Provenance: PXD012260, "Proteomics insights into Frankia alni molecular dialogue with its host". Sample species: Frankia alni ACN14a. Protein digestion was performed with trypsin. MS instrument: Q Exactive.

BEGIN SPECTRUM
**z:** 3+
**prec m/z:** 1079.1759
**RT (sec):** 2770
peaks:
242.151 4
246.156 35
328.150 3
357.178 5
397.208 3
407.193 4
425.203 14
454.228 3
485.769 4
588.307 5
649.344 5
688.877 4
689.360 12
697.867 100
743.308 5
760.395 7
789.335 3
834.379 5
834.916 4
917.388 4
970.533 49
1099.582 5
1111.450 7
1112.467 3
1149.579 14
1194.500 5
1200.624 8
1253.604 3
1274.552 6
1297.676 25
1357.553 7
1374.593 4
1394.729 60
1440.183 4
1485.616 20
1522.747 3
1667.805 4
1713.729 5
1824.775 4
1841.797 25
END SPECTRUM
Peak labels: 242.151 is b3; 246.156 is y2; 328.150 is internal PTE; 357.178 is b4; 397.208 is internal LADP; 425.203 is internal PPTE; 454.228 is b5; 485.769 is y10++; 588.307 is y6; 649.344 is y13++; 689.360 is y7; 697.867 is y14++; 760.395 is y8; 834.916 is y16-NH3++; 970.533 is y10; 1099.582 is y11; 1200.624 is y12; 1297.676 is y13; 1394.729 is y14; 1440.183 is y27++; 1713.729 is b16; 1824.775 is b17-NH3; 1841.797 is b17
Assignment: GLADPNYGGYHQGGYYQPPTEPLATGAVDAR
Posterior probability: 90%
Molecular formula: C144H207N39O47
Theoretical neutral mass: 3234.5007 Da
Error: +1.6 ppm
Species: Frankia alni
Measured neutral mass: 3234.506 Da